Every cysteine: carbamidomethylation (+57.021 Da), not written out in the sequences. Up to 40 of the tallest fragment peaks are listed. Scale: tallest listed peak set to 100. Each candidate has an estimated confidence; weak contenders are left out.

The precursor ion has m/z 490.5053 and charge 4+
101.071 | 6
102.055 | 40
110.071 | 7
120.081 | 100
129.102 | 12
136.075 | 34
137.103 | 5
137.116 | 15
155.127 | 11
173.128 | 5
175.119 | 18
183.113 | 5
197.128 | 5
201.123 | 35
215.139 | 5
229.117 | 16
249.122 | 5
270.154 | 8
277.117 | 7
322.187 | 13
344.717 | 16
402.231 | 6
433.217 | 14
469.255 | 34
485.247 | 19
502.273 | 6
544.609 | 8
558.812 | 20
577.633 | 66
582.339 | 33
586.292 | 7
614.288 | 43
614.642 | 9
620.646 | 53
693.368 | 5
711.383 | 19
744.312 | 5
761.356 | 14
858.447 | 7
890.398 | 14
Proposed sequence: VEVERDN[Deamidated]LAEDIMRLR - probable, 90%; VEVERDNLAEDIMRLR isolated at M+1 - unlikely, 5%
Modifications: deamidation on N7 | Theoretical neutral mass: 1957.9891 Da | Precursor mass error: +1.5 ppm | Matched intensity: 38% | From protein: Vimentin (VIM, P08670) | Location: 171-186
Peaks accounted for for the leading candidate:
  102.055 imm(E)
  175.119 y(1)
  201.123 a(2)
  229.117 b(2)
  344.717 y(5) 2+
  402.231 y(6) 2+
  502.273 y(8) 2+
  544.609 y(13) 3+
  558.812 y(9) 2+
  577.633 y(14) 3+
  620.646 y(15) 3+

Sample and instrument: Material from Homo sapiens was analysed. Sample details: material: prostate tissue (FFPE radical prostatectomy); extract: whole cell protein extract, SAX fractionated; method: Super-SILAC spike-in reference, Q Exactive. The protease used was trypsin. Fragmented by HCD.